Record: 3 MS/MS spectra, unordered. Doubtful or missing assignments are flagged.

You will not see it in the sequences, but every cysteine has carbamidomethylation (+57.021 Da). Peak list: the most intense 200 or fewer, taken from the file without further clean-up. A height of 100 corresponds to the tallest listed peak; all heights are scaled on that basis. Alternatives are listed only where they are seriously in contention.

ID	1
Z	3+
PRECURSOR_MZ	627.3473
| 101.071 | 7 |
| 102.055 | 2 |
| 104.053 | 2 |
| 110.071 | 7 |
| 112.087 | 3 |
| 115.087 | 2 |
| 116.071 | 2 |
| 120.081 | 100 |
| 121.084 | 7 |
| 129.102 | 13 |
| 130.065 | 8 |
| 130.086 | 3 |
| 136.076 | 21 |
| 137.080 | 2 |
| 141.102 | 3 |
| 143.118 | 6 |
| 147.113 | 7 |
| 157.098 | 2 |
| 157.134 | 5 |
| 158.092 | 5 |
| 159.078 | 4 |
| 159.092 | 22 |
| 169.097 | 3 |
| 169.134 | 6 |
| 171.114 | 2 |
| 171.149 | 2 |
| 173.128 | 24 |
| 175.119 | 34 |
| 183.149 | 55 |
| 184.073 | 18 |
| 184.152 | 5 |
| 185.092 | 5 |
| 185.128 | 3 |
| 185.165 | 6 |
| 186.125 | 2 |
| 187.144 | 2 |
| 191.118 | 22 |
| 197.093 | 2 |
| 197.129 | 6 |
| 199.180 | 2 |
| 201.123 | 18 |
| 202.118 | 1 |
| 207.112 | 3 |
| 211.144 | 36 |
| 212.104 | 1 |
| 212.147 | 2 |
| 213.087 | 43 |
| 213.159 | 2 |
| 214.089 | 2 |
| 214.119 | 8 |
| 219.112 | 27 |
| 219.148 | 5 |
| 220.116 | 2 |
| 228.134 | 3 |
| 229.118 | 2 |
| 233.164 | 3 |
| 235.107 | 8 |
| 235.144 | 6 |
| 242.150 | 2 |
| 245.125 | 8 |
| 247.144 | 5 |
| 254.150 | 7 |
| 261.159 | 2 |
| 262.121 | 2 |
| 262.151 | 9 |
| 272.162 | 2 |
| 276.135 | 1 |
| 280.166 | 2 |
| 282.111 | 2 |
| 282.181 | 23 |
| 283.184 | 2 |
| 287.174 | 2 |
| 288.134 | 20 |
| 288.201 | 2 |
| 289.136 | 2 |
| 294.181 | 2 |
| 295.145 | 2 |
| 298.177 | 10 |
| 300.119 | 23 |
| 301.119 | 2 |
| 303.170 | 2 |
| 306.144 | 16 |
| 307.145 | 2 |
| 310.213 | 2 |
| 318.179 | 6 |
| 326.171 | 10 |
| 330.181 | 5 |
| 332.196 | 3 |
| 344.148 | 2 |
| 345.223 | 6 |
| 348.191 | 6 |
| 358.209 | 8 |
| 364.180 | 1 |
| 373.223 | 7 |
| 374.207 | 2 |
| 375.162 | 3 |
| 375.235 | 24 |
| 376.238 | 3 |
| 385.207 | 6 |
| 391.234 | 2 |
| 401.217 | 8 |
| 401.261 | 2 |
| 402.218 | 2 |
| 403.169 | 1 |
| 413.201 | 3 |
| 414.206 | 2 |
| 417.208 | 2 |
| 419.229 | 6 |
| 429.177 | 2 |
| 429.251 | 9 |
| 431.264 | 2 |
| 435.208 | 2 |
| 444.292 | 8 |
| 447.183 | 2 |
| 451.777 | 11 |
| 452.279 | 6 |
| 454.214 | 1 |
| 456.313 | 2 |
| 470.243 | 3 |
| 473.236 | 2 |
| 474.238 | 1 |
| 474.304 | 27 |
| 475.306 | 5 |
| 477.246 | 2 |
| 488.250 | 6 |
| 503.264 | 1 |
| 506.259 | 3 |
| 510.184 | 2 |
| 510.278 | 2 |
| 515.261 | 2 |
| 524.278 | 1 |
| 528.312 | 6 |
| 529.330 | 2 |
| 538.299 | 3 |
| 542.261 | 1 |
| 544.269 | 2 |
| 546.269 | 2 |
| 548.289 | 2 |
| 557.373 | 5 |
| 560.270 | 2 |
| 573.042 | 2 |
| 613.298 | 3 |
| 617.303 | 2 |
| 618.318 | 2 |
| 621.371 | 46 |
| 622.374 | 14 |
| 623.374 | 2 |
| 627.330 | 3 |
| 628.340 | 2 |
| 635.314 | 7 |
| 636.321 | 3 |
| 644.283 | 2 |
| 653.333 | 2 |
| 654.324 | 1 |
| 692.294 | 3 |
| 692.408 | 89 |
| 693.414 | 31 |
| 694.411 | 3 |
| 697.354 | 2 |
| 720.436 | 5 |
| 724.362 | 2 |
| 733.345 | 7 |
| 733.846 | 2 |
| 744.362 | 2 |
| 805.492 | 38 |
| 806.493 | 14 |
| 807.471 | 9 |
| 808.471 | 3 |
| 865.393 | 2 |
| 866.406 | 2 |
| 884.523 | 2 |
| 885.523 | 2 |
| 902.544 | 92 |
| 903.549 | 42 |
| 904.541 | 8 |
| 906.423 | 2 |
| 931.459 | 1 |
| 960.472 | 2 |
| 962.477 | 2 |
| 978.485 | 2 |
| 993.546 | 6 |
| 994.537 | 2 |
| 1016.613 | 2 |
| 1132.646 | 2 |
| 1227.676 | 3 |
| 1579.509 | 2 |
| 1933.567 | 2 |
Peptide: FASLFSPDIPLAFVLSR
Estimated confidence: 98%
Molecular formula: C91H138N20O23; Matched intensity: 73%; Bond coverage: 12 of 16
Ion assignments: y1 = 175.119; y2 = 262.151; y3 = 375.235; y4 = 474.304; y5 = 621.371; y6 = 692.408; y7 = 805.492; y8 = 902.544; y8(2+) = 451.777; b2 = 219.112; b3 = 306.144; b4 = 419.229; b6 = 653.333; b9 = 978.485; y1-17 = 158.092; y2-17 = 245.125; y3-17 = 358.209; y8-17 = 885.523; b3-18 = 288.134; b4-18 = 401.217; b5-18 = 548.289; b6-18 = 635.314; a2 = 191.118; a4 = 391.234; SP-28 internal = 157.098; LA-28 internal = 157.134; AS internal = 159.078; SL-28 internal = 173.128; IP-28 internal = 183.149; SP internal = 185.092; LA internal = 185.128; VL-28 internal = 185.165; SL internal = 201.123; FS-28 internal = 207.112; IP internal = 211.144; PD internal = 213.087; VL internal = 213.159; FV-28 internal = 219.148; DI internal = 229.118; LF-28 internal = 233.164; FS internal = 235.107; FV internal = 247.144; ASL-18 internal = 254.150; LF internal = 261.159; ASL internal = 272.162; SPD-18 internal = 282.111; PLA internal = 282.181; SPD internal = 300.119; AFV internal = 318.179; PDI internal = 326.171; SLF-18 internal = 330.181; LAF internal = 332.196; SLF internal = 348.191; SPDI internal = 413.201; PLAF internal = 429.251; LAFV internal = 431.264; imm. R-17 = 112.087; imm. F = 120.081; imm. F M+1 = 121.084; IP-28 internal M+1 = 184.152; IP internal M+1 = 212.147; PD internal M+1 = 214.089; b2 M+1 = 220.116; PLA internal M+1 = 283.184; b3-18 M+1 = 289.136; SPD internal M+1 = 301.119; b3 M+1 = 307.145; y3 M+1 = 376.238; b4-18 M+1 = 402.218; y8(2+) M+1 = 452.279; y4 M+1 = 475.306; y5 M+1 = 622.374; y5 M+2 = 623.374; b6-18 M+1 = 636.321; y6 M+1 = 693.414; y6 M+2 = 694.411; y7 M+1 = 806.493; y8 M+1 = 903.549

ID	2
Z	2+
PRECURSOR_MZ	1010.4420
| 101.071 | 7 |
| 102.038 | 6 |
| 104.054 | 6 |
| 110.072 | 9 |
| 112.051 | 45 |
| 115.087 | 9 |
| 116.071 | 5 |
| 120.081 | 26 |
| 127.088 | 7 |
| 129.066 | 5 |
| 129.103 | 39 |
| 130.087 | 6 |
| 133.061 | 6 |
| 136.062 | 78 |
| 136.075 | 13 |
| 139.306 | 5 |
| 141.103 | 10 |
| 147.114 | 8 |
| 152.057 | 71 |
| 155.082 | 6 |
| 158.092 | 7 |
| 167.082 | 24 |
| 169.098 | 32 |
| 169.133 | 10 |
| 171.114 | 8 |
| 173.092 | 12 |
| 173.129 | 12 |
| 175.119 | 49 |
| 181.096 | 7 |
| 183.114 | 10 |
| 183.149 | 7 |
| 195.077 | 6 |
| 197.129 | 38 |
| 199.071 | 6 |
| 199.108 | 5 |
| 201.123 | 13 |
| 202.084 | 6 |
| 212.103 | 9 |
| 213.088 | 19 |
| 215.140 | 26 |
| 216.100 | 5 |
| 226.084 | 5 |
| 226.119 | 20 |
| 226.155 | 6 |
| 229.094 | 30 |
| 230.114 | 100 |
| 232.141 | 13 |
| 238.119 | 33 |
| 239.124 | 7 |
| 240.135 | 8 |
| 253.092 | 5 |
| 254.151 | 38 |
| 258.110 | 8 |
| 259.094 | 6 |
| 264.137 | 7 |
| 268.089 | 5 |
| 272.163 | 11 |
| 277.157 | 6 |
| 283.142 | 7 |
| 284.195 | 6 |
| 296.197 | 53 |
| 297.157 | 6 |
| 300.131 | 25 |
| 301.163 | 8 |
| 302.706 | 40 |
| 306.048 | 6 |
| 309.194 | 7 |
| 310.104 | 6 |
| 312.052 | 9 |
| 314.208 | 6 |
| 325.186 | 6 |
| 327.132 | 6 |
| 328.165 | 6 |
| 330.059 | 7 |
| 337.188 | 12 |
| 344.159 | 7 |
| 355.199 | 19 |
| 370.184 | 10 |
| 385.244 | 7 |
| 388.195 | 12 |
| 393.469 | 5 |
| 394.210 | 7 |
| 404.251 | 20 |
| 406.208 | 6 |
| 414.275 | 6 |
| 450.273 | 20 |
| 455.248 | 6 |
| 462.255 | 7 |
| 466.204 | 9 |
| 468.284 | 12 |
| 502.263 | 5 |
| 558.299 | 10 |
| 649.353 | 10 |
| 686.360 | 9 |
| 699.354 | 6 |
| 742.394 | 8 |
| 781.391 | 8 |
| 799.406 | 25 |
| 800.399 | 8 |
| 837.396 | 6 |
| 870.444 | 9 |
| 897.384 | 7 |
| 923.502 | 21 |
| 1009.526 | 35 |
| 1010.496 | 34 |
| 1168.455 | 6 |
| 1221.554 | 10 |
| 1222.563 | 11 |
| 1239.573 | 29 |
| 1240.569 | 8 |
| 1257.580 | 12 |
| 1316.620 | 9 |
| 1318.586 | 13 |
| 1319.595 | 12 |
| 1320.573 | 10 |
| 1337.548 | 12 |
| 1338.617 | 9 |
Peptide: LTVAT[Phospho]VGGGSEAGPSGLSS[Phospho]GR
Estimated confidence: 80%
Other contenders: LTVAT[Phospho]VGGGSEAGPSGLS[Phospho]SGR - 10%; LTVATVGGGS[Phospho]EAGPSGLSS[Phospho]GR - 5%
Ion assignments under the best match: y1 = 175.119; y2 = 232.141; y9 = 897.384; b2 = 215.140; b3 = 314.208; b4 = 385.244; y1-17 = 158.092; y3-98 = 301.163; y4-98 = 388.195; y6-98 = 558.299; y9-98 = 799.406; y10-98 = 870.444; y15-98 = 1257.580; y15-18 = 1337.548; b2-18 = 197.129; b3-18 = 296.197; b5-98 = 468.284; GGS internal = 202.084; AGP internal = 226.119; TVA-18 internal = 254.151; EAG internal = 258.110; TVA internal = 272.163; PSGL internal = 355.199

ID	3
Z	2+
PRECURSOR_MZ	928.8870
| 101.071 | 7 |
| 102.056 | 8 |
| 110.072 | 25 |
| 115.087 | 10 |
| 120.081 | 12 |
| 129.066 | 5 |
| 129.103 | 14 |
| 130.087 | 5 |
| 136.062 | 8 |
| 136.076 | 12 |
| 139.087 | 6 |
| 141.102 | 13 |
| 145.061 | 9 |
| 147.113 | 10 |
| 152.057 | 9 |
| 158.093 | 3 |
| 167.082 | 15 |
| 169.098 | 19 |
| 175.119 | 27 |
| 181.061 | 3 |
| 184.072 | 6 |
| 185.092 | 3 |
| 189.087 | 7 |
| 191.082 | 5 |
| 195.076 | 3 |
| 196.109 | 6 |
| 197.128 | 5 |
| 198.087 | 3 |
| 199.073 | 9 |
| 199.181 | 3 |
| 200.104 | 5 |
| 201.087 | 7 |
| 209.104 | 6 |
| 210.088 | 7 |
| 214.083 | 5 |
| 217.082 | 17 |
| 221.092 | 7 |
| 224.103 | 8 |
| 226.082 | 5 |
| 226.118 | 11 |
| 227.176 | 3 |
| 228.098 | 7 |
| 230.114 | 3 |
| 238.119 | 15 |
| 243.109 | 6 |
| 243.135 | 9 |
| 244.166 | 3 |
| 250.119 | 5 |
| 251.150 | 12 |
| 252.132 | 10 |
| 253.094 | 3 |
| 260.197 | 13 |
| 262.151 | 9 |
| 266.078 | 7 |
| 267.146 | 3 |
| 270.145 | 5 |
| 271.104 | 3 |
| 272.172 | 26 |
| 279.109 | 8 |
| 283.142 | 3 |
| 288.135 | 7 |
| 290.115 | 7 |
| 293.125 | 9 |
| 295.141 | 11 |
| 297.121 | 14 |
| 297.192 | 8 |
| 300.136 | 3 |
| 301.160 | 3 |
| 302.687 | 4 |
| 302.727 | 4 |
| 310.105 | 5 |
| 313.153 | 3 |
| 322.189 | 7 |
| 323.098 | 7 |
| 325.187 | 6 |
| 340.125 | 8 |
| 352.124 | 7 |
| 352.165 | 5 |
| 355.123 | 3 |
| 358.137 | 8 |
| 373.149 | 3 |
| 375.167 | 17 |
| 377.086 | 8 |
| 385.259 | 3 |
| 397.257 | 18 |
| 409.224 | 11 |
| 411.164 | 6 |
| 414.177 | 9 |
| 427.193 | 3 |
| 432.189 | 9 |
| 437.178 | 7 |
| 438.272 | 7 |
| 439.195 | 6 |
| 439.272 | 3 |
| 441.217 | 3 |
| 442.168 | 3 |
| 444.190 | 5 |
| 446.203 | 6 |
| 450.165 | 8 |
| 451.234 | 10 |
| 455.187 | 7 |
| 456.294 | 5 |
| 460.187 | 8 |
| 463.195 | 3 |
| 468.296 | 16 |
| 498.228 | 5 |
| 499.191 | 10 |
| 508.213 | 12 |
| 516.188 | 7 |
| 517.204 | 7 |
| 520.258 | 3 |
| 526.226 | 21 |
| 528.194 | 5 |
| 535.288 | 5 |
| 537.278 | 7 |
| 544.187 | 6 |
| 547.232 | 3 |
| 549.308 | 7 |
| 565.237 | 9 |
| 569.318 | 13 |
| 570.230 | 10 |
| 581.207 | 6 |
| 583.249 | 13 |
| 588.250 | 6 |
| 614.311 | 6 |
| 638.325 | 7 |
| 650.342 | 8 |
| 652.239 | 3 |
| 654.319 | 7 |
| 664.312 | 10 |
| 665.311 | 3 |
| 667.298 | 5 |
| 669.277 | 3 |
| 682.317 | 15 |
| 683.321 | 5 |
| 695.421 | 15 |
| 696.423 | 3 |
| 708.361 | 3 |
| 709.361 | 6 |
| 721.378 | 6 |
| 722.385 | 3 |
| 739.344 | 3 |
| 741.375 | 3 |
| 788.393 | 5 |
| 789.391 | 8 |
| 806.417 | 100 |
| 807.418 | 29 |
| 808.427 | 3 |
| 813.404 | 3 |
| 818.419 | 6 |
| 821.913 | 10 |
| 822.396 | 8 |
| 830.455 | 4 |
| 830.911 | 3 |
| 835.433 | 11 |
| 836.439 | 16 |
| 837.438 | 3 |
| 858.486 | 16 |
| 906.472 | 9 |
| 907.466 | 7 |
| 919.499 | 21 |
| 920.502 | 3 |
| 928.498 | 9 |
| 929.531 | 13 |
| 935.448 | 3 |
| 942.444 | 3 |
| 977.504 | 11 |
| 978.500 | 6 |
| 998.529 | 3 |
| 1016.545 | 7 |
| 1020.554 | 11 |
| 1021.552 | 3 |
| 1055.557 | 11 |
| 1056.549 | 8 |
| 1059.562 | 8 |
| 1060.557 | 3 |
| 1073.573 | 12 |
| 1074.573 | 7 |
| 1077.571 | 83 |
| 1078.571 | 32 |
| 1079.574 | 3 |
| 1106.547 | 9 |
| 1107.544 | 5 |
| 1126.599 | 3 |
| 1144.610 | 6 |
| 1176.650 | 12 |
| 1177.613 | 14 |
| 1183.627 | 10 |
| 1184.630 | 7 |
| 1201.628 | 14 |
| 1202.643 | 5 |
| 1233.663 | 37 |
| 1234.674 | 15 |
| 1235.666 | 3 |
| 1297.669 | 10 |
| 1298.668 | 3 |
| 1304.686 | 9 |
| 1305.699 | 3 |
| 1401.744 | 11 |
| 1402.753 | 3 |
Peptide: SGT[Phospho]S[Phospho]YGAGSAYGGIAHLK
Estimated confidence: 25%
Other contenders: SGT[Phospho]SY[Phospho]GAGSAYGGIAHLK - 25%; SGTS[Phospho]Y[Phospho]GAGSAYGGIAHLK - 20%; S[Phospho]GTS[Phospho]YGAGSAYGGIAHLK - 15%
Ion assignments under the best match: y1 = 147.113; y2 = 260.197; y3 = 397.257; y4 = 468.296; y7 = 695.421; y8 = 858.486; y10 = 1016.545; y11 = 1073.573; y12 = 1144.610; y13 = 1201.628; b2 = 145.061; y1-18 = 129.103; y1-17 = 130.087; y11-18 = 1055.557; y12-18 = 1126.599; y13-18 = 1183.627; b3-98 = 228.098; imm. H = 110.072; imm. Y = 136.076; y7 M+1 = 696.423; y11 M+1 = 1074.573; y13-18 M+1 = 1184.630

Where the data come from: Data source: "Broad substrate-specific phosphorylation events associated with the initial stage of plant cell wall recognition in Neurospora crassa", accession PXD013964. Species of origin: Neurospora crassa. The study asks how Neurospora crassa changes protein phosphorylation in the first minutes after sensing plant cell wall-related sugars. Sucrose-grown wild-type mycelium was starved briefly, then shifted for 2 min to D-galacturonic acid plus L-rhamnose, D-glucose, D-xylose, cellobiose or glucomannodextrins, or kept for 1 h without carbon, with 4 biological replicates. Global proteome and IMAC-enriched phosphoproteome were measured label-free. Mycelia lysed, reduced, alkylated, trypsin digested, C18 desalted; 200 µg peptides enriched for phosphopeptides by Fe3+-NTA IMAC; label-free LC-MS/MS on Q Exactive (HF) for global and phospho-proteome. The peptides result from digestion with trypsin.